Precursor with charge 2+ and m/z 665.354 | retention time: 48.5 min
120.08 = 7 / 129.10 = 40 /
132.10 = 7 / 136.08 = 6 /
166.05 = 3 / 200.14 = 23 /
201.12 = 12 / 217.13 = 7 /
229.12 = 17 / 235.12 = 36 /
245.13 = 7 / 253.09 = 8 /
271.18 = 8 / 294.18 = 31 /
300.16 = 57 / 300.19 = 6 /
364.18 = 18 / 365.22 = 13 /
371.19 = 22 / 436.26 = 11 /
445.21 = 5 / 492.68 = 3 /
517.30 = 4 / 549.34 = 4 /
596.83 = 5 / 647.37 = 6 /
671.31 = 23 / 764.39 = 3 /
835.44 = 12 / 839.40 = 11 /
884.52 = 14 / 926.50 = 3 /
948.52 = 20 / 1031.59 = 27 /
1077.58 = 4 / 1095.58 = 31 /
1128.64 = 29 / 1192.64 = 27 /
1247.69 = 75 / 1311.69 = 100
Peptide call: HPFLAERIISM(ox) - 0.99
PTMs: oxidation on M11 | Molecular formula: C60H96N16O16S | Calculated mass: 1328.6911 Da | Intensity explained: 33% | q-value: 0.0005 | Protein match: Ubiquitin conjugation factor E4 A (UBE4A, Q14139) | Position in protein: 870-880 | Residues the ladder does not order: E6-I9
Annotation:
- y1, 166.05
- y2, 253.09
- y6, 764.39
- y7, 835.44
- y8, 948.52
- y9, 1095.58
- y10, 1192.64
- y10 2+, 596.83
- b2, 235.12
- y8-CH4SO, 884.52
- y9-CH4SO, 1031.59
- y9-H2O, 1077.58
- y10-CH4SO, 1128.64
- b3-H2O, 364.18
- immonium F, 120.08

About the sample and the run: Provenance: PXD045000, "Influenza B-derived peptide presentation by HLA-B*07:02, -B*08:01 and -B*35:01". Derived from Homo sapiens. Conditions of this sample: strain: C1R.B*35:01; material: B-lymphoblastoid cells; genotype: transfected with HLA-B*35:01; treatment: uninfected; extract: HLA class I peptides immunopurified with W6/32 antibody; fraction: pool 2. The peptides under study were measured in the absence of a protease digestion step. The measurements were made on Q Exactive.